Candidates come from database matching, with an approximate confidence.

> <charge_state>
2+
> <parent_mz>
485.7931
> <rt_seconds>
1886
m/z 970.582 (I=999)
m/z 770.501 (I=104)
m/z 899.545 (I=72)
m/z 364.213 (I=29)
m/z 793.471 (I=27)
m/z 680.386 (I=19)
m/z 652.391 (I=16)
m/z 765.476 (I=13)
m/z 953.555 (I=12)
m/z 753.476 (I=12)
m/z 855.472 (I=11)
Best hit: AEARRILAA 90%
Modifications: none
Molecular formula: C41H75N15O12
Calculated mass: 969.5720 Da
Intensity explained: 94%
Protein match: Protein tyrosine phosphatase domain-containing protein 1 (PTPDC1, A2A3K4)
Protein positions: 586-594
Protein's organism: Homo sapiens
Stretches of unproven order: A3-A9
Ion assignments: 680.386 b_6-NH3, 753.476 y_7-NH3, 770.501 y_7, 793.471 b_7-NH3, 899.545 y_8, 970.582 parent

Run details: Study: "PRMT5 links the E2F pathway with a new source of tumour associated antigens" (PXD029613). Sample: Homo sapiens. Sample conditions: strain: HCT116; material: colon cancer cells. Was there a digestion step? No, the peptides were measured without protease treatment. For these measurements the instrument was Orbitrap Fusion Lumos.